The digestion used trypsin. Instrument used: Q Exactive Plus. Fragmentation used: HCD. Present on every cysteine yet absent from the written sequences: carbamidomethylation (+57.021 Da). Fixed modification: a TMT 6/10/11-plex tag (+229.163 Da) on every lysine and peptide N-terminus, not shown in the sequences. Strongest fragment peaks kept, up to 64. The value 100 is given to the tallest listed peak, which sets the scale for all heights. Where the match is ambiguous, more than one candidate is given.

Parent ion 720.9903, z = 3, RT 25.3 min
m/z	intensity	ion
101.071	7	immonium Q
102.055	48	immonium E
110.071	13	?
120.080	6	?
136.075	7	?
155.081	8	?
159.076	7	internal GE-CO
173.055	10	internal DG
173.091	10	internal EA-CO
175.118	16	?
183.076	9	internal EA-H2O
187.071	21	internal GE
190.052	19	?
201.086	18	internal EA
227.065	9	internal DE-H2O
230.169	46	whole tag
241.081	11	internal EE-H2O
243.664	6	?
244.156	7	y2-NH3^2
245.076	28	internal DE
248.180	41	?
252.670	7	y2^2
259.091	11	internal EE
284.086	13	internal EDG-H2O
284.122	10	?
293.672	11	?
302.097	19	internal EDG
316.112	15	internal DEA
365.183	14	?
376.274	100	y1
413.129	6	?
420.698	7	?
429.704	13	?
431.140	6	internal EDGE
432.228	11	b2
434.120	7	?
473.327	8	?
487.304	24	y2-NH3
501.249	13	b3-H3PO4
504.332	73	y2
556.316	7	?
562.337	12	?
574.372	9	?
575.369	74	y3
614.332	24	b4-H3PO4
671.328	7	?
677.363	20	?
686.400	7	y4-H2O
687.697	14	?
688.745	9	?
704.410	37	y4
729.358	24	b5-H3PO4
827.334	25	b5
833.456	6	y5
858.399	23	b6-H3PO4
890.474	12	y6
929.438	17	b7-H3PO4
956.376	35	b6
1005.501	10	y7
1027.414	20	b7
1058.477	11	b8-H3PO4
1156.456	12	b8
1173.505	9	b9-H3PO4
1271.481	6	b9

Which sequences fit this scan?
SDS[Phospho]LDEAEDGEEAQK
ID confidence: good, 95%

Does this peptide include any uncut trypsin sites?
Missed sites: 0.

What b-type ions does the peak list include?
b2, b5, b6, b7, b8 and b9.

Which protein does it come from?
Phosphatidylinositol 4-kinase, catalytic, alpha b isoform X1 (pi4kab, A0AC58G8E3), residues 1838 to 1852.

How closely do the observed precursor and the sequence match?
The calculated value is m/z 720.9910, and the resulting error is -1.0 ppm.